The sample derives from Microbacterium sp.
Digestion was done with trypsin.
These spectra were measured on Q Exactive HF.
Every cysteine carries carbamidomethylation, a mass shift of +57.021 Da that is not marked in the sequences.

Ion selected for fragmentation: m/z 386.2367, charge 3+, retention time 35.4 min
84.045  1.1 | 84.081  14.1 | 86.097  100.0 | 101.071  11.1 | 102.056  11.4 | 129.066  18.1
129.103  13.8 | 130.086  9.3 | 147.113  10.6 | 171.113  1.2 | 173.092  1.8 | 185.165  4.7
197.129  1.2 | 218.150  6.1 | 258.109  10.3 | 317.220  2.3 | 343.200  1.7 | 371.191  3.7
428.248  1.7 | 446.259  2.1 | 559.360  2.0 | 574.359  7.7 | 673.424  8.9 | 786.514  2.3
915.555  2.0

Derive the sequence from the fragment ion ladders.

Neutral mass 1155.688 Da (precursor m/z 386.2367, 3+).

We read the y series from the C-terminus, starting from water plus a proton (19.018):
y1 147.113: +128.095 = K
y2 218.150: +71.037 = A
y3 317.220: +99.070 = V
y4 446.259: +129.039 = E
y5 574.359: +128.100 = K
y6 673.424: +99.065 = V
y7 786.514: +113.090 = L/I
y8 915.555: +129.041 = E
Remainder from the last y ion to MH+: 241.14 = a gap (could be L/I + Q, in either order)

With a proton (1.007) as the starting point, the b ladder from the N-terminus reads:
b2 171.113: +170.106 = a gap (could be A + V, or G + L/I, in either order)
b4 371.191: +200.078 = a gap (could be A + E, in either order)

Across the two ladders, b 171.113 to the complement of y 915.555: 71.03 = A

From these steps alone: <170.106>AELVKEVAK. L = Leu or Ile.

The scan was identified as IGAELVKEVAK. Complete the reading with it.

170.106: IG, 170.106 by calculation
The peptide's calculated mass is 1155.686 Da.

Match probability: 99%
Fragment annotation:
m/z 84.05: imm E-H2O
m/z 84.08: imm K-NH3
m/z 86.10: imm L/I
m/z 101.07: internal GA-CO
m/z 102.06: imm E
m/z 129.07: internal GA
m/z 129.10: y1-H2O+
m/z 130.09: y1-NH3+
m/z 147.11: y1+
m/z 171.11: b2+
m/z 218.15: y2+
m/z 258.11: internal GAE
m/z 317.22: y3+
m/z 343.20: a4+
m/z 371.19: b4+
m/z 428.25: y4-H2O+
m/z 446.26: y4+
m/z 574.36: y5+
m/z 673.42: y6+
m/z 786.51: y7+
m/z 915.56: y8+